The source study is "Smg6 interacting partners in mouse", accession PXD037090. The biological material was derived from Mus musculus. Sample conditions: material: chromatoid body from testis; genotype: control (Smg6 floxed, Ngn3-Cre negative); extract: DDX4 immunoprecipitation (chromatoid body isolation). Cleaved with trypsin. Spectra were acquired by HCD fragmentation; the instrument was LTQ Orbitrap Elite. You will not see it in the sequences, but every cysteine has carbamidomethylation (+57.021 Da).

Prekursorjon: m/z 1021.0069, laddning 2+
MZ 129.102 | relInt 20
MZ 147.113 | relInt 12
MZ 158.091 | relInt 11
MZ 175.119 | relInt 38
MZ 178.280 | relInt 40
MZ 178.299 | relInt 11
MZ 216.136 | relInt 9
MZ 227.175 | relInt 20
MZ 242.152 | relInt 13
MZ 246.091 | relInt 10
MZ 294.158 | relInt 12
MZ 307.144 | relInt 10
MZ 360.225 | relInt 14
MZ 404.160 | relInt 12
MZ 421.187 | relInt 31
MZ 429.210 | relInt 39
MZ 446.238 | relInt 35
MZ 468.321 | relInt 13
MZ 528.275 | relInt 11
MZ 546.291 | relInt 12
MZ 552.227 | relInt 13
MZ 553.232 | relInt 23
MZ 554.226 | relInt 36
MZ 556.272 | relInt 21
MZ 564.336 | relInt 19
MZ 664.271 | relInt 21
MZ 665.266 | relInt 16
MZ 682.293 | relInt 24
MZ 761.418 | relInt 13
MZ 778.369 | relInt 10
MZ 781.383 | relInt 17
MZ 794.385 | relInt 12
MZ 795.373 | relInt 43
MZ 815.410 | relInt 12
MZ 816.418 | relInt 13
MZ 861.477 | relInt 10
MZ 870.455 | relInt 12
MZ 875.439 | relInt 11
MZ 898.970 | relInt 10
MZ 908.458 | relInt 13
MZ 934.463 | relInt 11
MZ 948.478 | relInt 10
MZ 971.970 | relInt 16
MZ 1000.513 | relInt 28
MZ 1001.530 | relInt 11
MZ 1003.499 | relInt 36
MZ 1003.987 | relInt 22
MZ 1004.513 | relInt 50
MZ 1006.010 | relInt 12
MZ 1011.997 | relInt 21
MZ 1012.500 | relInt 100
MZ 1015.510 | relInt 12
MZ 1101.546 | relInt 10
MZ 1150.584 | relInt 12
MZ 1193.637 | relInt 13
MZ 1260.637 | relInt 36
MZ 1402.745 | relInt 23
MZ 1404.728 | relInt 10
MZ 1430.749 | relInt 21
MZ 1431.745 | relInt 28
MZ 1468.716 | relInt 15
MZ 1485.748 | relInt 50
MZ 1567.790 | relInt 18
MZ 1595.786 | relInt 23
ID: NMGPRPGAPSQGLFGQPSSR (probable)
Molecular formula: C86H137N29O27S; Intensity explained: 35%; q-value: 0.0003; From protein: Nuclear receptor coactivator 5 (Ncoa5, Q91W39); Residues: 496-515; Organism: Mus musculus; Measured neutral mass: 2039.999 Da
Identified fragments: 158.091 -> y1-17; 175.119 -> y1; 246.091 -> b2; 429.210 -> y4-17; 446.238 -> y4; 528.275 -> a5; 556.272 -> b5; 781.383 -> b8; 948.478 -> y9; 1011.997 -> p-18^2+; 1012.500 -> p-17^2+; 1260.637 -> y12; 1468.716 -> y15-17; 1485.748 -> y15; 1567.790 -> a16; 1595.786 -> b16